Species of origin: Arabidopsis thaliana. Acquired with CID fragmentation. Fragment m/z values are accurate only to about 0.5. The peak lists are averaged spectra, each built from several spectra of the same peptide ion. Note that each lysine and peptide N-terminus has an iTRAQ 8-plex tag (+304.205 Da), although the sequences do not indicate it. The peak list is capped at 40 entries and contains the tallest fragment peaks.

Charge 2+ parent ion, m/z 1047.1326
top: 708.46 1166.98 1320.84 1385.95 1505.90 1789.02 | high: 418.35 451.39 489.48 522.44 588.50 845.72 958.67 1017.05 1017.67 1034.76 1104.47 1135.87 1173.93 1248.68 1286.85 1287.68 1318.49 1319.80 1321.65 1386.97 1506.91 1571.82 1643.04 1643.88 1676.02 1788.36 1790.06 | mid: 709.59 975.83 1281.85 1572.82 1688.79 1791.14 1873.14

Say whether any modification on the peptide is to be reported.
None to report.

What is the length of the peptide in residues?
14 amino acid residues.

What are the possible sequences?
LAVGEALTNLVWAK (high)

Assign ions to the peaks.
b1 (418.35), y1 (451.39), b2 (489.48), y2 (522.44), b3 (588.50), y3 (708.46), y3 isotope (709.59), b6 (845.72), b7 (958.67), y6-NH3 (1017.67), y6 (1034.76), y7 (1135.87), b9 (1173.93), y8 (1248.68), b10 (1286.85), b10 isotope (1287.68), y9 (1319.80), b11 (1385.95), b11 isotope (1386.97), y11 (1505.90), y11 isotope (1506.91), b13 (1643.04), b13 isotope (1643.88), y13 (1676.02)

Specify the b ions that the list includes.
b1, b2, b3, b6, b7, b9, b10, b11 and b13.

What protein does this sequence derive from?
Probable phosphoribosylformylglycinamidine synthase, chloroplastic/mitochondrial (At1g74260, Q9M8D3), residues 822 to 835.

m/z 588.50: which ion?
You are looking at b3 at m/z 588.50, which corresponds to the first 3 residues (LAV), charge 1+.